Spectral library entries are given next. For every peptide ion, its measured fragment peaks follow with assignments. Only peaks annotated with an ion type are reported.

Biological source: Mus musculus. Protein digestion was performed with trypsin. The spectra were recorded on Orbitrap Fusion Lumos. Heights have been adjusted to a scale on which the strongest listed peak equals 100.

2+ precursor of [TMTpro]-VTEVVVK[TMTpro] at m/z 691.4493
305.214,34% <tag ion>
330.165,7% <int(TEV)>
376.287,25% <a1+>
404.282,68% <b1+>
429.234,6% <int(TEVV)>
451.319,100% <y1+>
505.330,21% <b2+>
550.387,50% <y2+>
606.377,5% <a3+>
634.373,63% <b3+>
649.456,47% <y3+>
705.446,11% <a4+>
733.440,74% <b4+>
748.524,17% <y4+>
804.516,3% <a5+>
832.509,69% <b5+>
877.567,13% <y5+>
931.577,44% <b6+>
978.614,39% <y6+>
Certainty: firm